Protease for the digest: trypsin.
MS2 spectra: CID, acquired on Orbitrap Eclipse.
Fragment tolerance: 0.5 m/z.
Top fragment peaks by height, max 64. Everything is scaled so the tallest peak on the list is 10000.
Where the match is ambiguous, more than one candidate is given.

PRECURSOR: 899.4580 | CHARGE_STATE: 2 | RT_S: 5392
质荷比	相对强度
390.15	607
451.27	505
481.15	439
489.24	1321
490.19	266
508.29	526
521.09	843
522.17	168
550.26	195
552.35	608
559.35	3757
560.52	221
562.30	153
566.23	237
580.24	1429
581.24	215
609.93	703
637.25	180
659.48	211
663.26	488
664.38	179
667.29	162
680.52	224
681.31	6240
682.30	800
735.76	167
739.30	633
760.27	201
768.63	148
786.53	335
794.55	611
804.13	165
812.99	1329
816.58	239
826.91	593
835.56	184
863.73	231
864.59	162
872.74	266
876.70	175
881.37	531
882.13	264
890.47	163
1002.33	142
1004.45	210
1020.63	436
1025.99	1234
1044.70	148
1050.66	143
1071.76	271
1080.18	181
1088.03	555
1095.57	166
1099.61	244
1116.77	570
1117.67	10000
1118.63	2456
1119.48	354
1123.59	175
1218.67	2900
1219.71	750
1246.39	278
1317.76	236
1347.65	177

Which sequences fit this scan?
1. [Acetyl]-MFC[Carbamidomethyl]VTPPELETK[TMTpro]	confident, 99%

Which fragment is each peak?
y1 451.27
b3 481.15
y2 552.35
y7^2 559.35
b4 580.24
b4 13C 581.24
y8^2 609.93
y9^2 659.48
b5-H2O 663.26
b5 681.31
b5 13C 682.30
b6-H2O 760.27
y4 794.55
y11^2 812.99
b8 1004.45
y6 1020.63
y7 1117.67
y7 13C 1118.63
y8 1218.67
y8 13C 1219.71
y9 1317.76